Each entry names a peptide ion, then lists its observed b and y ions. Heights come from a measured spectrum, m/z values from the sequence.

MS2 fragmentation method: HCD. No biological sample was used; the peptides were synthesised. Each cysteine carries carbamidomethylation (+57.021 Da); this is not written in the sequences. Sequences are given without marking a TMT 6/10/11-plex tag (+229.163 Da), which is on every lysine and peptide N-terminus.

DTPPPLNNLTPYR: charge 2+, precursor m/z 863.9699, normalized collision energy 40
175.119: 27 y1
338.182: 1 y2
345.197: 100 b1
435.235: 21 y3
439.230: 4 y7^2
446.245: 37 b2
536.283: 12 y4
543.298: 5 b3
544.298: 3 y9^2
592.825: 13 y10^2
640.350: 4 b4
641.351: 3 y11^2
649.367: 9 y5
763.410: 4 y6
850.487: 5 b6
877.453: 5 y7
964.530: 2 b7
990.537: 3 y8
1078.573: 3 b8
1087.589: 12 y9
1184.642: 16 y10
1191.657: 1 b9
1281.695: 23 y11
1382.743: 10 y12
1552.821: 2 b12

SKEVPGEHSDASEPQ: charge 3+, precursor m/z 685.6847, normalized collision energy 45
147.076: 65 y1
244.129: 100 y2
317.202: 4 b1
337.734: 3 b2^2
402.255: 45 b3^2
451.789: 41 b4^2
500.316: 5 b5^2
528.826: 26 b6^2
593.348: 72 b7^2
661.877: 8 b8^2
674.460: 7 b2
705.393: 2 b9^2
762.907: 13 b10^2
803.503: 36 b3
902.571: 21 b4
1056.645: 4 b6
1185.688: 10 b7

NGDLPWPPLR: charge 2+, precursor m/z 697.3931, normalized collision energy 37
175.119: 31 y1
288.203: 1 y2
344.213: 12 b1
385.256: 6 y3
401.235: 4 b2
482.309: 29 y4
516.262: 100 b3
629.346: 48 b4
668.388: 3 y5
726.398: 16 b5
765.441: 23 y6
878.525: 70 y7
912.478: 37 b6
993.552: 3 y8
1009.530: 1 b7
1050.573: 8 y9

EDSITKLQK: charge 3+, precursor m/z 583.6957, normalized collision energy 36
359.213: 22 b1
376.276: 39 y1
474.240: 83 b2
487.842: 11 y4^2
504.334: 33 y2
538.366: 28 y5^2
561.272: 22 b3
566.834: 44 b6^2
594.908: 11 y6^2
617.418: 39 y3
623.376: 22 b7^2
638.424: 100 y7^2
674.356: 17 b4
687.406: 33 b8^2
695.937: 50 y8^2
775.404: 17 b5
1075.724: 11 y5

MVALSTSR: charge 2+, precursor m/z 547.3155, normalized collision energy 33
175.119: 100 y1
262.151: 11 y2
361.211: 90 b1
363.199: 7 y3
450.231: 18 y4
460.279: 65 b2
531.316: 83 b3
563.315: 18 y5
634.352: 60 y6
644.400: 94 b4
731.432: 62 b5
733.420: 80 y7
832.480: 45 b6
919.512: 26 b7

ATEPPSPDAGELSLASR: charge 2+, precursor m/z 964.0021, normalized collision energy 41
175.119: 38 y1
262.151: 10 y2
301.207: 98 b1
333.188: 11 y3
402.255: 87 b2
446.272: 10 y4
531.298: 100 b3
533.304: 16 y5
558.288: 5 y11^2
628.350: 22 b4
646.388: 34 y6
650.331: 1 y13^2
698.857: 6 y14^2
725.403: 1 b5
775.431: 4 y7
812.435: 20 b6
832.452: 13 y8
903.489: 90 y9
1018.516: 10 y10
1024.515: 5 b8
1095.552: 2 b9
1115.569: 18 y11
1152.573: 2 b10
1202.601: 10 y12
1281.616: 5 b11
1299.654: 16 y13
1396.707: 34 y14
1525.749: 1 y15
1626.797: 2 y16
1752.885: 1 b16

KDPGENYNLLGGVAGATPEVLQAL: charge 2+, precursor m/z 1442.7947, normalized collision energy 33
331.198: 7 y3
587.428: 19 b1
702.455: 100 b2
769.445: 39 y7
858.970: 33 b12^2
908.504: 39 b13^2
944.022: 42 b14^2
972.533: 29 b15^2
985.572: 10 b5
1008.052: 34 b16^2
1058.576: 30 b17^2
1099.615: 8 b6
1171.623: 24 b19^2
1221.157: 9 b20^2
1277.699: 10 b21^2
1341.729: 7 b22^2
1376.721: 11 b8
1489.805: 13 b9
1602.889: 9 b10

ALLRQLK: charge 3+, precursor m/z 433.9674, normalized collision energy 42
301.207: 65 b1
342.242: 19 b4^2
376.276: 94 y1
387.263: 4 y4^2
406.271: 6 b5^2
414.291: 100 b2
443.805: 4 y5^2
489.360: 46 y2
500.347: 6 y6^2
527.375: 27 b3
617.418: 20 y3
683.477: 6 b4

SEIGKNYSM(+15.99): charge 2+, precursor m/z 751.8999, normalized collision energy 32
166.053: 8 y1
253.085: 4 y2
317.202: 20 b1
446.245: 64 b2
487.308: 24 b5^2
544.329: 56 b6^2
559.329: 40 b3
616.350: 12 b4
625.861: 84 b7^2
669.377: 100 b8^2
944.471: 16 y6
973.608: 4 b5
1057.555: 12 y7
1087.651: 4 b6
1186.598: 8 y8

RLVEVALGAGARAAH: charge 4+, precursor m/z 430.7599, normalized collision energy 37
156.077: 71 y1
193.639: 6 b1^2
227.114: 6 y2
250.181: 3 b2^2
263.148: 2 y5^2
291.659: 8 y6^2
298.151: 6 y3
299.716: 3 b3^2
327.178: 8 y7^2
355.688: 15 y8^2
364.237: 57 b4^2
386.271: 2 b1
412.230: 11 y9^2
413.771: 45 b5^2
447.749: 5 y10^2
449.290: 100 b6^2
454.252: 4 y4
474.963: 48 b12^3
498.642: 23 b13^3
505.832: 24 b7^2
522.321: 28 b14^3
525.289: 5 y5
534.342: 49 b8^2
569.861: 6 b9^2
582.311: 30 y6
598.372: 9 b10^2
633.890: 6 b11^2
653.348: 9 y7
727.466: 7 b4
747.459: 2 b13^2
823.453: 5 y9
826.535: 6 b5
894.490: 3 y10
897.572: 11 b6
1067.677: 1 b8

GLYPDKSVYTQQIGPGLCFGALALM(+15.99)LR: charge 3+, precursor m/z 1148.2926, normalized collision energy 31
563.339: 18 b3
659.892: 18 b8^2
660.392: 9 b4
717.883: 18 y13^2
741.424: 27 b9^2
746.394: 18 y14^2
775.419: 18 b5
791.948: 18 b10^2
855.977: 36 b11^2
860.502: 9 y8
920.006: 100 b12^2
976.548: 91 b13^2
1005.059: 55 b14^2
1007.571: 9 y9
1082.096: 9 b16^2
1112.584: 27 y20^2
1138.638: 18 b17^2
1167.601: 18 y10
1334.729: 9 y22^2
1434.760: 18 y13
1491.781: 36 y14

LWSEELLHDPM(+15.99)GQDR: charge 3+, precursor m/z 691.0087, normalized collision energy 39
175.119: 46 y1
290.146: 4 y2
343.254: 30 b1
360.161: 4 y6^2
475.226: 13 y4
486.204: 7 y8^2
529.334: 19 b2
616.366: 17 b3
619.343: 4 b8^2
622.261: 2 y5
676.856: 13 b9^2
719.314: 41 y6
745.408: 43 b4
834.341: 9 y7
874.451: 100 b5
971.400: 4 y8
987.535: 50 b6
1100.619: 15 b7

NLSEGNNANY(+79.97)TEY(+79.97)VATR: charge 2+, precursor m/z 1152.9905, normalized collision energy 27
175.119: 55 y1
344.213: 39 b1
347.204: 64 y3
446.272: 33 y4
457.297: 81 b2
544.329: 61 b3
673.372: 100 b4
689.302: 38 y5
730.393: 19 b5
818.344: 11 y6
844.436: 31 b6
919.392: 28 y7
958.479: 30 b7
1029.516: 32 b8
1162.422: 15 y8
1276.465: 16 y9
1347.502: 32 y10
1386.589: 14 b10
1461.545: 20 y11
1616.679: 15 b12
1632.609: 36 y13
1848.684: 19 y15

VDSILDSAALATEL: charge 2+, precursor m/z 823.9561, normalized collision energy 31
132.102: 2 y1
261.145: 6 y2
329.239: 6 b1
362.192: 12 y3
433.229: 4 y4
444.266: 10 b2
531.298: 4 b3
644.382: 31 b4
757.466: 27 b5
872.493: 29 b6
959.525: 17 b7
1030.562: 33 b8
1101.599: 100 b9
1214.683: 29 b10
1285.720: 15 b11
1386.768: 2 b12